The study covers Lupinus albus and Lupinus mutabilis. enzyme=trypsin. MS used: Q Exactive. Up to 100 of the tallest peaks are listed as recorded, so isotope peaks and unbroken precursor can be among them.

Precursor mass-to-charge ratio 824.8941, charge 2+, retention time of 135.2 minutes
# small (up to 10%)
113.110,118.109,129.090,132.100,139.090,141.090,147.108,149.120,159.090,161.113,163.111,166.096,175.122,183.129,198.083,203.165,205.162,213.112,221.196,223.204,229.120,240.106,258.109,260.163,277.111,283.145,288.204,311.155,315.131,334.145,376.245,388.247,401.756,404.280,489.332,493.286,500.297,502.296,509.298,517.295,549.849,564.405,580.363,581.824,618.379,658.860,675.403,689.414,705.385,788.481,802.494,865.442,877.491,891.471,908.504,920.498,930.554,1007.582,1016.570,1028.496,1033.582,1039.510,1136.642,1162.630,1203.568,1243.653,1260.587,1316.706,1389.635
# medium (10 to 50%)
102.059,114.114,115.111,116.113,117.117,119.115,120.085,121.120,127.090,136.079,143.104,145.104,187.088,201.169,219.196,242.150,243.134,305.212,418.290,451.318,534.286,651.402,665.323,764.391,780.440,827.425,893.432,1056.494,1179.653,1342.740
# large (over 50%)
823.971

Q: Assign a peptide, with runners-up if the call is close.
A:
* [iTRAQ8plex]-NDMVEYFGEQL [almost certain, 99%]

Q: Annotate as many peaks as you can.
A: 132.100: y1 +L, 260.163: y2 +Q, 534.286: b2 +[iTRAQ8plex]-ND, 665.323: b3 +M, 764.391: b4 +V, 893.432: b5 +E, 1056.494: b6 +Y, 1203.568: b7 +F, 1260.587: b8 +G, 1389.635: b9 +E, 242.150: y2-H2O, 243.134: y2-NH3, 865.442: a5, 1028.496: a6, 315.131: int. GEQ, 305.212: intact tag, 113.110: tag reporter, 114.114: tag reporter, 115.111: tag reporter, 116.113: tag reporter, 117.117: tag reporter, 118.109: tag reporter, 119.115: tag reporter, 121.120: tag reporter

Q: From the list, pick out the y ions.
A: y1 and y2.

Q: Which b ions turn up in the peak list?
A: b2, b3, b4, b5, b6, b7, b8 and b9.

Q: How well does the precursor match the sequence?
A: theoretical_mz=824.8951; error=-1.3 ppm.